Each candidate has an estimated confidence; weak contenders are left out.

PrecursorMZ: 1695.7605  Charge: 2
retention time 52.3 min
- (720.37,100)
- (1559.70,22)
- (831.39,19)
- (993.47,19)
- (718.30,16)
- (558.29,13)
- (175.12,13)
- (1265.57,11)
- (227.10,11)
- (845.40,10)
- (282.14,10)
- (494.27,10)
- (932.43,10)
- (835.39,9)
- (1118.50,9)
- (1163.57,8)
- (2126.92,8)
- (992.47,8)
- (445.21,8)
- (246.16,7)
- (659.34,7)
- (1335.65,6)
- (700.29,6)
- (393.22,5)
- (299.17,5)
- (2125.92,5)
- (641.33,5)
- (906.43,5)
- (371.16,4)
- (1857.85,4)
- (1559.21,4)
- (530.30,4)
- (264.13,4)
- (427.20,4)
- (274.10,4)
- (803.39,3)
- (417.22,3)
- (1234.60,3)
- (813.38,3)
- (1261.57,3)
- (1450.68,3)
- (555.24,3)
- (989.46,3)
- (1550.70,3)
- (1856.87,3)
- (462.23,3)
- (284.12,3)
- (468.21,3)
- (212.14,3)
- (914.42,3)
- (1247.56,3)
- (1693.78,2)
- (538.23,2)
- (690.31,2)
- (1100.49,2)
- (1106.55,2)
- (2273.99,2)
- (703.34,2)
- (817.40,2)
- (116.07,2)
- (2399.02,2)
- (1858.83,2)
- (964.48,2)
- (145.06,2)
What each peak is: y1 +R (175.12); y2 +A (246.16); y3 +F (393.22); y4 +T (494.27); y6 +PE (720.37); y7 +D (835.39); y8 +A (906.43); y9 +S (993.47); y10 +L (1106.55); y11 +G (1163.57); y12 +A (1234.60); y13 +T (1335.65); y14 +D (1450.68); y16 +GW (1693.78); y29++ (1559.21); b2 +SG (145.06); b3 +E (274.10); b4 +P (371.16); b5 +P (468.21); b6 +S (555.24); b7 +Y (718.30); b8 +L (831.39); b9 +T (932.43); b10 +G (989.46); b11 +E (1118.50); b12 +F (1265.57); y6-NH3 (703.34); y29-NH3++ (1550.70); b7-H2O (700.29); b8-H2O (813.38); b9-H2O (914.42); b11-H2O (1100.49); b12-H2O (1247.56); a7 (690.31); a8 (803.39); int(EP) (227.10); int(PPS-H2O) (264.13); int(PPS) (282.14); int(GEP) (284.12); int(PPSY) (445.21); int(PPSYL) (558.29); int(PPSYLT) (659.34)
Top candidate: SGEPPSYLTGEFPGDYGWDTAGLSADPETFAR [99%]
Modifications: none | Molecular formula: C152H212N36O53 | Matched intensity: 78% | Cleavages seen: 25 of 31 | Stretches of unproven order: S1-G2, P13-Y16, G17-W18, P27-E28

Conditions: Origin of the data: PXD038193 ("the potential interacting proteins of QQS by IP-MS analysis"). The biological material was derived from Arabidopsis thaliana. The sample was digested using trypsin. Recorded with HCD fragmentation (instrument: LTQ).